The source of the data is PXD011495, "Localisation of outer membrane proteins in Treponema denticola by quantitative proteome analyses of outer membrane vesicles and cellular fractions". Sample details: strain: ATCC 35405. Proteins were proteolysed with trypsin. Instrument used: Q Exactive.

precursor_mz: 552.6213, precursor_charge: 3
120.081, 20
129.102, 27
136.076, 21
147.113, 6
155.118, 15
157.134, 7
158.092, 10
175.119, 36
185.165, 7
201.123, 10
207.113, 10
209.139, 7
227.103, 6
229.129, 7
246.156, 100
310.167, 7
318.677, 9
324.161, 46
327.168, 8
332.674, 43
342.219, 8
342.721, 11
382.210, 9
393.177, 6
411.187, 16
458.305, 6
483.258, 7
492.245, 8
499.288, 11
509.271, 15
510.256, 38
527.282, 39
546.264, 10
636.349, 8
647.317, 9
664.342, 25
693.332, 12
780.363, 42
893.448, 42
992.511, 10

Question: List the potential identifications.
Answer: {"[Delta:H(2)C(2)]-KGDTVHVLSFNADAR": 0.90}

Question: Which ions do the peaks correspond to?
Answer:
246.156 y2
324.161 b6-NH3++
332.674 b6++
780.363 y7
893.448 y8
527.282 b5
510.256 b5-NH3
175.119 y1
664.342 b6
120.081 immonium F
411.187 b4-NH3
509.271 b5-H2O
155.118 b1
693.332 y6
499.288 a5
546.264 y5
201.123 internal-TV
158.092 y1-NH3
992.511 y9
647.317 b6-NH3
382.210 b7++
636.349 a6
327.168 b3
229.129 y2-NH3

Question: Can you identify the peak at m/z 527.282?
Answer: m/z 527.282 is assigned as b5, that is, the first 5 residues (KGDTV), charge 1+.

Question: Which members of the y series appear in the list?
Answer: y1, y2, y5, y6, y7, y8 and y9.

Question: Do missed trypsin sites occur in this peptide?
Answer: 1 skipped, after K1.

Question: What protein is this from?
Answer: VWFA domain-containing protein (TDE_2694, Q73J82), residues 62 to 76.